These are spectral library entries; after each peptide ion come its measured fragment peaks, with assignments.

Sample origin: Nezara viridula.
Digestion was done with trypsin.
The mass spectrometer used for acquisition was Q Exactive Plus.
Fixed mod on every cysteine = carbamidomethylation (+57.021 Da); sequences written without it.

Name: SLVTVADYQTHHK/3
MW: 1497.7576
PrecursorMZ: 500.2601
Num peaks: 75
110.071 28 imm H
115.087 15
120.081 16
128.107 48
129.102 90 y1-H2O
130.086 21 y1-NH3
136.076 65 imm Y
141.065 12
143.081 19
143.118 19 int VA-CO
147.113 48 y1
155.118 17
157.133 20
169.097 12
171.112 17 int VA
171.149 52
173.128 999 a2
175.119 18
183.113 48 b2-H2O
185.165 16
199.144 27
199.181 14
201.123 411 b2
230.129 14
244.165 25
251.102 11
255.170 17
258.092 14
266.162 30 y2-H2O
272.162 17 int TVA
275.125 14 int HH
282.181 67 b3-H2O
284.172 78 y2
286.140 19 int VAD
288.203 13
292.130 11 int YQ
300.191 32 b3
360.224 11
383.229 17 b4-H2O
387.187 17 int TVAD
407.204 33 y6 2+
421.231 30 y3
464.718 37 y7 2+
470.273 59
491.226 25 y8-H2O 2+
522.278 48 y4
540.765 16 y9-H2O 2+
549.770 108 y9 2+
572.369 11
591.289 26 y10-H2O 2+
600.292 159 y10 2+
605.287 12
632.322 14 y5-H2O
633.317 21
640.821 27 y11-H2O 2+
649.827 118 y11 2+
688.319 11
699.402 47
716.299 17
740.353 11
774.394 14
787.466 11
799.431 27
813.396 87 y6
815.378 15
853.354 22
858.495 17
871.369 15
910.416 11 y7-H2O
928.426 74 y7
981.459 18 y8-H2O
982.444 15 y8-NH3
999.462 208 y8
1098.533 54 y9
1199.572 14 y10
Est. probability: 0.99

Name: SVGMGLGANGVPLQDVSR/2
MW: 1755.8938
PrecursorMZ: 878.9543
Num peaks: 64
136.076 20
159.112 40 a2
175.118 30 y1
187.107 28 b2
189.069 12 int GM
244.128 117 b3
246.090 37 int GMG
262.150 57 y2
299.171 42 int GLGA
331.179 28
356.191 10 int LGAN
361.218 66 y3
397.152 73
399.196 10
413.217 21
414.178 75 b5-H2O
432.191 11 b5
469.218 10
476.246 73 y4
482.241 12
499.268 21
517.280 36 a6
524.284 12
527.265 45 b6-H2O
545.272 25 b6
552.278 11
567.261 32
584.285 41 b7-H2O
604.305 40 y5
655.325 31 b8-H2O
656.337 29
717.385 12 y6
739.354 24
740.344 23
749.389 27
757.374 23
769.368 22 b9-H2O
770.354 10 b9-NH3
796.425 12 y7-H2O
797.413 26 y7-NH3
809.361 23
814.440 999 y7
826.387 19 b10-H2O
827.377 19 b10-NH3
844.396 23 b10
861.444 10
869.944 28 precursor-H2O 2+
870.445 37 precursor-NH3 2+
898.448 11
908.432 28
913.511 41 y8
925.448 43 b11-H2O
926.448 43 b11-NH3
943.469 33 b11
970.529 187 y9
1067.552 30 y10-NH3
1084.573 201 y10
1155.608 102 y11
1195.609 29 y12-NH3
1212.632 373 y12
1325.721 52 y13
1382.739 126 y14
1570.789 20 y16
1571.817 18
Est. probability: 0.99

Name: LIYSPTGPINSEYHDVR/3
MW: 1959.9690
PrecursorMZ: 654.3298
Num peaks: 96
136.076 290 imm Y
155.081 33 int GP
157.097 29 int SP-CO
171.112 68 int PT-CO
175.119 93 y1
178.085 26
181.097 11 int PT-H2O
183.149 37
185.092 22 int SP
199.107 52 int PT
199.180 999 a2
223.107 100 int YS-CO
227.175 450 b2
238.118 49 int PTG-H2O
249.159 25
251.102 130 int YS
256.128 46 int PTG
263.639 14 y4 2+
267.115 22
268.128 14 int SPT-H2O
274.187 658 y2
286.140 10 int SPT
325.150 10
325.184 17 int PIN
341.216 11
343.161 12 int SPTG
345.216 27
346.175 24 int IYS-H2O
364.185 21 int IYS
389.213 74 y3
390.239 59 b3
438.269 12
466.263 34 int PTGPI
477.272 39 b4
488.211 11
495.575 174
495.910 183
506.222 22
518.587 20
524.587 13 y14 3+
526.273 98 y4
553.297 11
573.274 12
580.307 12 int PTGPIN
598.828 55
606.273 23
615.297 126 y10 2+
634.804 12 y11-H2O 2+
635.298 54 y11-NH3 2+
643.808 322 y11 2+
645.340 24
659.407 24
672.394 22
677.313 25
685.324 39 y12-H2O 2+
685.824 48 y12-NH3 2+
689.336 124 y5
690.331 67
690.820 13
691.321 24
694.333 154 y12 2+
699.326 52
725.344 24
733.854 70 y13-H2O 2+
734.352 128 y13-NH3 2+
742.859 879 y13 2+
758.476 11
777.372 31 y14-H2O 2+
777.865 46 y14-NH3 2+
786.375 251 y14 2+
818.378 80 y6
834.428 35
850.393 10
850.888 12
858.894 48 y15-H2O 2+
859.401 59 y15-NH3 2+
867.909 132 y15 2+
887.532 11
905.409 166 y7
953.453 12
956.412 24
1002.430 36 y8-NH3
1013.426 42
1018.559 10
1019.450 252 y8
1114.479 29
1132.537 53 y9
1143.497 10
1211.532 121
1229.591 184 y10
1286.610 182 y11
1298.565 28
1387.666 70 y12
1461.627 21
1462.626 30
1484.714 44 y13
Est. probability: 0.99

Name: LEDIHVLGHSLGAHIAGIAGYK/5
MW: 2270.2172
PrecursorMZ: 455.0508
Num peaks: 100
157.134 57
167.093 53
173.128 89 int SL-CO
175.119 58
201.123 117 int SL
209.139 70 int HV-CO
215.139 276 a2
227.066 32 int ED-H2O
237.134 66 int HV
242.149 64 int LGA
243.133 115 b2
245.078 97 int ED
251.150 86 int IH
266.124 57 int GAH
288.203 108
310.176 96 y2
330.664 55
358.161 96 b3
366.176 71 int DIH
367.198 191 y3
428.226 80
434.240 56
435.275 116
437.236 89
438.235 298 y4
442.223 56
449.215 32
450.562 51
451.004 100
451.253 94
452.324 50
465.259 110 y9 2+
477.209 70
478.926 61
484.594 137 y15 3+
485.743 60
491.275 67
493.928 155 b14 3+
495.223 62 int EDIH
504.026 32
505.274 106
507.774 62 b9 2+
508.029 59
508.277 91
522.294 90 y16 3+
522.962 49
529.295 94 y11 2+
531.281 58
531.540 97
531.788 61
535.360 70
535.789 201
536.039 265
536.615 53
540.542 72
540.794 106
542.283 33 b10-H2O 2+
547.817 34
550.798 60
551.306 87
553.371 156
555.309 64 b16 3+
561.812 55
570.794 52
576.278 33
579.799 65
585.833 100 y12 2+
598.333 140
601.001 118 y18 3+
605.327 66
606.309 104
608.340 612 y6
615.319 90
619.328 74
629.349 223 y13 2+
636.341 183 b12 2+
651.840 55
652.442 91
660.322 135
660.843 128
661.337 158
662.355 33 y7-NH3
669.852 104
671.860 121 b13 2+
674.839 151
679.377 999 y7
683.845 128
695.351 84
707.378 80 b6
712.372 159
726.392 103 y15 2+
726.892 111 y15 2+ iso1
740.391 85 b14 2+
746.395 65
782.931 70 y16 2+
792.466 175 y8
804.923 56
872.470 61
1211.614 34
1230.631 61
Est. probability: 0.99